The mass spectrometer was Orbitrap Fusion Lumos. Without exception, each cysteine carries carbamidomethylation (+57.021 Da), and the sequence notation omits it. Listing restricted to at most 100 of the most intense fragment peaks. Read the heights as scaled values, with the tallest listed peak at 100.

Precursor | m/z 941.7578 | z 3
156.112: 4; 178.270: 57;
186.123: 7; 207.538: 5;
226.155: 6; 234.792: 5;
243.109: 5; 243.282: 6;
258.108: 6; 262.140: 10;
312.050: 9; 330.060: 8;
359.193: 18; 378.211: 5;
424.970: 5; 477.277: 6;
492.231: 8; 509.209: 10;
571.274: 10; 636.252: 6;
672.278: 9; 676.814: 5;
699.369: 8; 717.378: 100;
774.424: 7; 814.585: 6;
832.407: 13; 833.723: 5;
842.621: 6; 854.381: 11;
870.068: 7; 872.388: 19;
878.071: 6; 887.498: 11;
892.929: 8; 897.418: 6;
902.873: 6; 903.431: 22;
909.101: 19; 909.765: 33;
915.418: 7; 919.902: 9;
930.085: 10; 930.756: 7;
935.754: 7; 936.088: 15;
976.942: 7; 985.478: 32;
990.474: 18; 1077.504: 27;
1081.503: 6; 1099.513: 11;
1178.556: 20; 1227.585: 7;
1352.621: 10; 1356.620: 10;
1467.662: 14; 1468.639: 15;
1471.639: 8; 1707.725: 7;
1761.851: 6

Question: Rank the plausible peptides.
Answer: KGS(+79.97)GVYSLLNQEDSSTSSADPKTEDK
Match confidence: 0.95

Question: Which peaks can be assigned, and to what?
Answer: [(186.123, "b2"), (226.155, "int. PK"), (243.109, "int. NQ"), (258.108, "int. QE"), (262.140, "y2"), (359.193, "y6²⁺"), (477.277, "int. YSLL"), (492.231, "y4"), (509.209, "b5"), (571.274, "int. PKTED"), (672.278, "b6"), (676.814, "y13²⁺"), (699.369, "y6-H2O"), (717.378, "y6"), (774.424, "b8-H3PO4"), (832.407, "y7"), (854.381, "b8-H2O"), (872.388, "b8"), (887.498, "b9-H3PO4"), (909.101, "p-H3PO4³⁺"), (919.902, "y17²⁺"), (935.754, "p-H2O³⁺"), (936.088, "p-NH3³⁺"), (985.478, "b9"), (990.474, "y9"), (1077.504, "y10"), (1081.503, "b10-H2O"), (1099.513, "b10"), (1178.556, "y11"), (1227.585, "b11"), (1352.621, "y13"), (1356.620, "b12"), (1467.662, "y14"), (1471.639, "b13"), (1707.725, "y16-NH3")]

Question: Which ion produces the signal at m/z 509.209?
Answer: The m/z 509.209 peak is b5, meaning the first 5 residues (KGSGV), charge 1+.

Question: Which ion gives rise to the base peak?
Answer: That's y6 at m/z 717.378, in other words the last 6 residues (PKTEDK), charge 1+.

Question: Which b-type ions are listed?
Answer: b2, b5, b6, b8, b9, b10, b11, b12 and b13.

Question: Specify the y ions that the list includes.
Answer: y2, y4, y6, y7, y9, y10, y11, y13, y14 and y17.